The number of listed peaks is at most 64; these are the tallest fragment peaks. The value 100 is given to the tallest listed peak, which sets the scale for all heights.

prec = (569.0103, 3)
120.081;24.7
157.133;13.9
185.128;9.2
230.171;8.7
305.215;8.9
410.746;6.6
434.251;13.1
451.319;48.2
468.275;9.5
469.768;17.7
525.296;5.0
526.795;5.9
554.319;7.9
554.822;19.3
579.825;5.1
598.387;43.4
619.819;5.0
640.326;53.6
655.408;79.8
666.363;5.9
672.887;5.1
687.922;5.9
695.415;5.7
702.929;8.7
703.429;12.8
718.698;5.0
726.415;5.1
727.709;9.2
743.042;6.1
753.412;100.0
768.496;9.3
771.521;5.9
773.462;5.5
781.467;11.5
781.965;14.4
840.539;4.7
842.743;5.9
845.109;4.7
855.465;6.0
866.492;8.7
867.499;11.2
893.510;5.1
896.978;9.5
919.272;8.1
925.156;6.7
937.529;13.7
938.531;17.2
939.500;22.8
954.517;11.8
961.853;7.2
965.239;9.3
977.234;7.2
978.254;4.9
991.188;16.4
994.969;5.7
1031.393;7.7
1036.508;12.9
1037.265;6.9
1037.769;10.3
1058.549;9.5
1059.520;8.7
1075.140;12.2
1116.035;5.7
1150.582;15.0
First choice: (tmtpro)-YGDLIALGFK(tmtpro)
Confidence: secure, 99%
PTMs: a TMTpro tag on the N-terminus and a TMTpro tag on K10; Theoretical neutral mass: 1704.0107 Da; Mass error: -1.0 ppm; Matched intensity: 49%; Backbone bonds with an ion: 9 of 9; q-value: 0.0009; Order taken from the database: none
Marked peaks: 451.319 y1, 598.387 y2, 655.408 y3, 768.496 y4, 468.275 b1, 525.296 b2, 640.326 b3, 753.412 b4, 866.492 b5, 937.529 b6, 157.133 int. IA-CO, 185.128 int. IA, 120.081 imm(F), 305.215 intact tag

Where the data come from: Source organism: Homo sapiens. The sample: run type: fraction series; material: spinal cord tissue; extract: high-pH reversed-phase peptide fraction; fraction: 24. Peptides were generated by digestion with trypsin. These are HCD spectra acquired on Orbitrap Astral.